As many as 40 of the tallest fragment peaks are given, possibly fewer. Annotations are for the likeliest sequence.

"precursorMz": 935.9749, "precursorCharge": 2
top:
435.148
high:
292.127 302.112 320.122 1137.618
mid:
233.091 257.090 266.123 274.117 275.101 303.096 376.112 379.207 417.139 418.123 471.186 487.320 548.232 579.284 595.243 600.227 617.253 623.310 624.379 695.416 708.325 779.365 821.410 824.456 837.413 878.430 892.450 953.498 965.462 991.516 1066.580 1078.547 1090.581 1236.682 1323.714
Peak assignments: y4 at 487.32, y5 at 624.38, y6 at 695.42, y7 at 824.46, y8 at 953.50, y9 at 1066.58, y10 at 1137.62, y11 at 1236.68, y12 at 1323.71, b2 at 320.12, b3 at 435.15, b4 at 548.23, b2-H2O at 302.11, b2-NH3 at 303.10, b3-H2O at 417.14, b3-NH3 at 418.12, b5-H2O at 617.25, a2 at 292.13, HQ internal at 266.12, HQL internal at 379.21
Sequence: [+42.0106]-NYDLSVALEEAHQLVK
Estimated confidence: 55%
Close rivals: none of these - 45%
Measured neutral mass: 1869.935 Da

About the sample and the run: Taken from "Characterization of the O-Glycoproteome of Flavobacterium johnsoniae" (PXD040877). Sample organism: Flavobacterium johnsoniae UW101. The protein sample was treated with trypsin for digestion. Instrument = Orbitrap Fusion Lumos.